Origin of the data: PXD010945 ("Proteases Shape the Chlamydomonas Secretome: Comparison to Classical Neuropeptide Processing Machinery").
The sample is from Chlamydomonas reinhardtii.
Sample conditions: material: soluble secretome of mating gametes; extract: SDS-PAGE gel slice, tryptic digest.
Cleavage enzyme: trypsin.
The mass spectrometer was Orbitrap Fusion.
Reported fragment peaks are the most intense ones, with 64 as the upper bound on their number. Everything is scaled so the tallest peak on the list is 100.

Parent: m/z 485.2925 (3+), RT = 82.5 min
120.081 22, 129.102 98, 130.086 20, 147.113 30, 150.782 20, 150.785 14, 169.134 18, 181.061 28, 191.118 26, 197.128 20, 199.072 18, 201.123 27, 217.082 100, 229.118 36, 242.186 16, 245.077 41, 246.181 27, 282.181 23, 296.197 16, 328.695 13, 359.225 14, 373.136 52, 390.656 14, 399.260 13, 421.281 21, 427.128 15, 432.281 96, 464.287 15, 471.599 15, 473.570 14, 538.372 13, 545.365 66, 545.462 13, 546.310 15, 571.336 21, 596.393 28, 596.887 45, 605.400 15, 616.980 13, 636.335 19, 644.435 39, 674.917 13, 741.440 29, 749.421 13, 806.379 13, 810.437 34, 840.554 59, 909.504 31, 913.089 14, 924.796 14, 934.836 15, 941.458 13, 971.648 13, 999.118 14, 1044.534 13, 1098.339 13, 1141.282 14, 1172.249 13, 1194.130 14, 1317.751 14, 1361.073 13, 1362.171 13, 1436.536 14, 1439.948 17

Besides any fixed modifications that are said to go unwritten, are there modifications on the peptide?
None to report.

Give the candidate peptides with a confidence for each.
{"DEQLKPVVLSVVK": "99%"}

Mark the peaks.
y1	147.113
y2	246.181
y4	432.281
y5	545.365
y6	644.435
y8	840.554
y11++	605.400
b2	245.077
b3	373.136
b7	810.437
b8	909.504
y1-H2O	129.102
y1-NH3	130.086
y11-H2O++	596.393
y11-NH3++	596.887
b10-H2O++	546.310
a2	217.082
internal PV-CO	169.134
internal PV	197.128
internal LS	201.123
internal LK	242.186
internal PVV	296.197
internal VVLS	399.260

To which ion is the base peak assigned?
m/z 217.082 is labelled a2, which refers to the first 2 residues (DE), charge 1+, minus CO.

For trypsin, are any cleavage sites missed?
None.

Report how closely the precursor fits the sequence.
Calculated m/z: 485.2923; error: +0.3 ppm.